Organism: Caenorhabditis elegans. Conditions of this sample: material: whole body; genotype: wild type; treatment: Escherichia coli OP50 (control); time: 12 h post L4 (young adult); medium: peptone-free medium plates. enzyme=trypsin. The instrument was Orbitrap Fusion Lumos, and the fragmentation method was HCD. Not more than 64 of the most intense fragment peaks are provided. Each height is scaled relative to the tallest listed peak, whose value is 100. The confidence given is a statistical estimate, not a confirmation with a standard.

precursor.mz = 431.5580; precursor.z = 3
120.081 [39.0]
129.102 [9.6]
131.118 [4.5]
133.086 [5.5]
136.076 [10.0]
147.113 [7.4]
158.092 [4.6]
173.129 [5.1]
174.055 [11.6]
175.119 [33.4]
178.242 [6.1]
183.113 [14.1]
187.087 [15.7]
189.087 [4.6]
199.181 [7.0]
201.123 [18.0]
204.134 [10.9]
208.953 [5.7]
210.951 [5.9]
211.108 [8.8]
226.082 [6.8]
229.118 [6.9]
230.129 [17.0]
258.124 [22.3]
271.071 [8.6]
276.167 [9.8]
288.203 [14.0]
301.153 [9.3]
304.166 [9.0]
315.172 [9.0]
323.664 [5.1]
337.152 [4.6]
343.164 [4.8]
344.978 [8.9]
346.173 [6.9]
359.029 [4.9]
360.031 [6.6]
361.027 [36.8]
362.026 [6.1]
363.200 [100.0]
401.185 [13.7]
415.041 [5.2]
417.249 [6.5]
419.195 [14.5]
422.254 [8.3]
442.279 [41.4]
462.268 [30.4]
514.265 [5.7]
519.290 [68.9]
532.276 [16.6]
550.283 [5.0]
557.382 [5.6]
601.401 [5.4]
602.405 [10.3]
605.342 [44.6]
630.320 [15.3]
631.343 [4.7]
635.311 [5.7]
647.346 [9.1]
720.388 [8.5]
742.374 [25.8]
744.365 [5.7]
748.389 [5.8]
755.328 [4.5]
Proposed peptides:
- LW[+3.9949]DLNQGVSTR (90%)
Modifications: oxidation to kynurenine on W2
Share of listed intensity explained: 40%
Backbone bonds with an ion: 9 of 10
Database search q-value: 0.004
Protein match: Small ribosomal subunit protein RACK1 (rack-1, Q21215)
Protein positions: 95-105
Order not fixed by the main ion series: L1-W2
Peak labels: y1-17 = 158.092 | y1 = 175.119 | y2 = 276.167 | b2 = 304.166 | y6-18^2+ = 315.172 | internal DLN = 343.164 | y3-17 = 346.173 | y3 = 363.200 | b3-18 = 401.185 | b3 = 419.195 | y4 = 462.268 | b4-18 = 514.265 | y5 = 519.290 | b4 = 532.276 | y6-17 = 630.320 | y6 = 647.346 | y7-17 = 744.365